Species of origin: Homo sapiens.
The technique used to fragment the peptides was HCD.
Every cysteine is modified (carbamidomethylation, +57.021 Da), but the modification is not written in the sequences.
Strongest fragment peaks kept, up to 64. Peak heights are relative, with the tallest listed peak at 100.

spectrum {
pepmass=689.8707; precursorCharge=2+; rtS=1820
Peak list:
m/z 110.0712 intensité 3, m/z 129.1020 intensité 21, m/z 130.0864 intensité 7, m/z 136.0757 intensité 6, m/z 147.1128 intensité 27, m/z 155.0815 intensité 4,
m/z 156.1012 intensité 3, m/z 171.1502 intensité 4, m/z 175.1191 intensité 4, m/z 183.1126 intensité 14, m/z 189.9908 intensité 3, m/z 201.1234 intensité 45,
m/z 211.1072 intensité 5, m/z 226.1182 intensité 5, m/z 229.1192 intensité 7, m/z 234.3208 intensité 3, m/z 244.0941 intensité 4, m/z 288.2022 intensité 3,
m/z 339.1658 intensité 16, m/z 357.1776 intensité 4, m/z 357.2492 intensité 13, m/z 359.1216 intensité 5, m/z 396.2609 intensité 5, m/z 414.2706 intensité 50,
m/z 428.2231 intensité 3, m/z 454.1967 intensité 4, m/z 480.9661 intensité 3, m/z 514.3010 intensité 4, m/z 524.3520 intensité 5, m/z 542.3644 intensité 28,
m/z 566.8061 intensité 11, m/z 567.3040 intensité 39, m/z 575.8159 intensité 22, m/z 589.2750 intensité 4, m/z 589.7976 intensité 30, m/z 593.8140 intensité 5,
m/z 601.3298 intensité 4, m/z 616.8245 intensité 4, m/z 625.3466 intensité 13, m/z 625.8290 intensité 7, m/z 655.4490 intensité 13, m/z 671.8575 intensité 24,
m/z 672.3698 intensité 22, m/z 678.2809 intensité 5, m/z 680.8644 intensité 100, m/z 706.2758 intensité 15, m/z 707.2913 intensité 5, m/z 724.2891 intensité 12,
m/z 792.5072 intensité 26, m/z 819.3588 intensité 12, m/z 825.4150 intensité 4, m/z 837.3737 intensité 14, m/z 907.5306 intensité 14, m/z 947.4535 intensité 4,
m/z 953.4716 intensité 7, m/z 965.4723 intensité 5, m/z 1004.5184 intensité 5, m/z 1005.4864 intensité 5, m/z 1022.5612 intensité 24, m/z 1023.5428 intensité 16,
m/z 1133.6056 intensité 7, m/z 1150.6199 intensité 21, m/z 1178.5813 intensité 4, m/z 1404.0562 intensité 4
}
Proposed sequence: EVQDDHIKGPLK, firm
Modifications: none | Precursor mass error: +1.2 ppm | Bonds covered: 10 of 11 | Precursor neutral mass: 1377.727 Da
Matched peaks: 110.0712 imm. H; 129.1020 y1-H2O+; 130.0864 y1-NH3+; 147.1128 y1+; 155.0815 internal GP; 201.1234 a2+; 211.1072 b2-H2O+; 229.1192 b2+; 244.0941 internal QD; 339.1658 b3-H2O+; 357.1776 b3+; 357.2492 y3+; 359.1216 internal QDD; 396.2609 y4-H2O+; 414.2706 y4+; 454.1967 b4-H2O+; 542.3644 y5+; 566.8061 y10-H2O++; 567.3040 y10-NH3++; 575.8159 y10++; 625.3466 y11++; 655.4490 y6+; 680.8644 precursor-H2O++; 706.2758 b6-H2O+; 724.2891 b6+; 792.5072 y7+; 819.3588 b7-H2O+; 837.3737 b7+; 907.5306 y8+; 947.4535 b8-H2O+; 965.4723 b8+; 1022.5612 y9+; 1150.6199 y10+